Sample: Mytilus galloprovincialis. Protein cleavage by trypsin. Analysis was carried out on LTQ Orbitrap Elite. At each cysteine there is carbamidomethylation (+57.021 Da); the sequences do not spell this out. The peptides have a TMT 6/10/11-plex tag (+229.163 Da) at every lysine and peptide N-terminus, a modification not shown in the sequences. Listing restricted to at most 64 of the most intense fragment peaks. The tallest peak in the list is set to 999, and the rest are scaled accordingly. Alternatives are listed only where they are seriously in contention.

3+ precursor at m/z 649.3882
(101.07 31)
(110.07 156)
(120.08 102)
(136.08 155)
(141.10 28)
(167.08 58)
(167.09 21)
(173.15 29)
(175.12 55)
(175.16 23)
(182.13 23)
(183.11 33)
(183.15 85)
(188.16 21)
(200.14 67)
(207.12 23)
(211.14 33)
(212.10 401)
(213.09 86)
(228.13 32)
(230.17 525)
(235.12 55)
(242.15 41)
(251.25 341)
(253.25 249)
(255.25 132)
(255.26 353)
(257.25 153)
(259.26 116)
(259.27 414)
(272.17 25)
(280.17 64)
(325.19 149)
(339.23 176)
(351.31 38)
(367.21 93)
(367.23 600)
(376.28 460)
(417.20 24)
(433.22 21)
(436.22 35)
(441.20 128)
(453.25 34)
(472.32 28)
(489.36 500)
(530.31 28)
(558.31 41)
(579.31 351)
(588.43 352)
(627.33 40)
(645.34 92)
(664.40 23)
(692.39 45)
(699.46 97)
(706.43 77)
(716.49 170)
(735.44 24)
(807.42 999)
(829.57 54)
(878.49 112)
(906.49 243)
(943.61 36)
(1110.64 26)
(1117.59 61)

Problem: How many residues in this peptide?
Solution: The peptide is 13 residues long.

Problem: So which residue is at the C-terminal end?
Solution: Lysine [K].

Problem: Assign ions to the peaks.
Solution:
y1+	376.28
y2+	489.36
y3+	588.43
y4+	716.49
y5+	829.57
y6+	943.61
b1+	367.23
b3+	579.31
b4+	692.39
b5+	807.42
b6+	906.49
b8+	1117.59
y4-NH3+	699.46
a1+	339.23
a4+	664.40
a6+	878.49
int(NL-CO)	200.14
int(PN)	212.10
int(PD)	213.09
int(NL)	228.13
int(LQ)	242.15
int(PNL)	325.19
int(PDID)	441.20
int(PNLQ)	453.25
Imm-Q	101.07
Imm-H	110.07
whole tag	230.17

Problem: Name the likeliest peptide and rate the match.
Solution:
* HPDIDVPNLQVIK - near certain

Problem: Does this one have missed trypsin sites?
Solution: None were missed.

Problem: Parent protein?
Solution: Small subunit ribosomal protein S10e (MGAL_10B009147, A0A8B6F519), residues 53 to 65 (not unique: other genes encoding it, 1).

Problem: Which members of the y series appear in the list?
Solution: y1, y2, y3, y4, y5 and y6.